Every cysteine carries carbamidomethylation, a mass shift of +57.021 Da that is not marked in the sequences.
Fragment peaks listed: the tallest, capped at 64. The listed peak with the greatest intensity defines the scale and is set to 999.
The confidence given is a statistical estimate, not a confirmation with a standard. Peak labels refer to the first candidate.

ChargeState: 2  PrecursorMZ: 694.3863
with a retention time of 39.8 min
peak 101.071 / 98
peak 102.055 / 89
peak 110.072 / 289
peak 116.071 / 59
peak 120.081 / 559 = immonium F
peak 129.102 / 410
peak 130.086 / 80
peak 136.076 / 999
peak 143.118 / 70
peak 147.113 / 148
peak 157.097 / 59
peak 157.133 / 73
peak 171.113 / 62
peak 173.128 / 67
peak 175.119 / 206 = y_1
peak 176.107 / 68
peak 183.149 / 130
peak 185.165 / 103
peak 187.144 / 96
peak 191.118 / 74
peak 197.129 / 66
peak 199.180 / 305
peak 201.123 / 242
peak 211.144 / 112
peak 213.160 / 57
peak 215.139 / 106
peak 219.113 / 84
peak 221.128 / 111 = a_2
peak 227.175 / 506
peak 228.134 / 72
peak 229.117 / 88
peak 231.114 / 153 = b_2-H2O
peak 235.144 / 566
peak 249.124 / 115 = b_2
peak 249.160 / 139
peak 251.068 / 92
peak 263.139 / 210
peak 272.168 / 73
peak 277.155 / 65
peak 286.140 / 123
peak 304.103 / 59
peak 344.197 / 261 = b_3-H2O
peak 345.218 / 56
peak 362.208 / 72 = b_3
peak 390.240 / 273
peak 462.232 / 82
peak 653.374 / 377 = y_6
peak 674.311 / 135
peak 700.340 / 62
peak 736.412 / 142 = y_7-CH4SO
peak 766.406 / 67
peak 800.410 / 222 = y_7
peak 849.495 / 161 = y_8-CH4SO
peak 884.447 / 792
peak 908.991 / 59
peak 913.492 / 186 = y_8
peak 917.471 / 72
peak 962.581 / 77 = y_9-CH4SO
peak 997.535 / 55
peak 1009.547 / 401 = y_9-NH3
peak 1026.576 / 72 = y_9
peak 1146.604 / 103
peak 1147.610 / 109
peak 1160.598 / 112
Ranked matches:
1. FTLLIM[+15.9949]PNGPIR	probable
Modifications: oxidation on M6
Error: -8.1 ppm
Share of listed intensity explained: 28%
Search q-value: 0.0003

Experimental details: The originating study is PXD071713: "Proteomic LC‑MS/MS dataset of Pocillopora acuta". Biological source: Pocillopora acuta. Conditions of this sample: material: whole larvae (pool of 10); time: planula larva. Proteins were digested with trypsin. Precursors were fragmented using HCD; instrument: Q Exactive HF.